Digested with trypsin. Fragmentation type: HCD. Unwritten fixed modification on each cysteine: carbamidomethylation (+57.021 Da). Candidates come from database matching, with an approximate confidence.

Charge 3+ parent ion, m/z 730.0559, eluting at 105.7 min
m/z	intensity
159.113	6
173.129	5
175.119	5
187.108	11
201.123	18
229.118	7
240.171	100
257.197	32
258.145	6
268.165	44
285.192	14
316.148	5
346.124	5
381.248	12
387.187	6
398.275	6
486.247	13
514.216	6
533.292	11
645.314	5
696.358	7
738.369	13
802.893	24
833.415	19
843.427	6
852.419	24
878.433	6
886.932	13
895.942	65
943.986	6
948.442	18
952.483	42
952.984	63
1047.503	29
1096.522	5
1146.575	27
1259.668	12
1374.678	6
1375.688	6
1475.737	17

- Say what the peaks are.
  895.942	y(15)^2+
952.984	y(16)^2+ M+1
268.165	b(2)-NH3
952.483	y(16)^2+
257.197	a(2)
1047.503	y(8)
1146.575	y(9)
852.419	y(14)^2+
802.893	y(13)^2+
833.415	y(6)
201.123	internal-IS
948.442	y(7)
1475.737	y(12)
285.192	b(2)
738.369	y(12)^2+
886.932	y(15)-H2O^2+
1259.668	y(10)
381.248	b(3)-NH3
187.108	internal-SV
533.292	y(4)
696.358	y(5)
229.118	internal-VE
159.113	internal-SV-CO
1375.688	y(11) M+1
843.427	y(14)-H2O^2+
398.275	b(3)
387.187	y(3)-H2O
258.145	y(2)-H2O
1374.678	y(11)
173.129	internal-IS-CO
346.124	internal-ETD
316.148	internal-SVE

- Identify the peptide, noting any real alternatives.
  #1 [+43.0058]-KLISVETDIVVDHYKEEK: 99%

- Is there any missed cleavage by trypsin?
  Yes: after K1 and K15 (2 in all).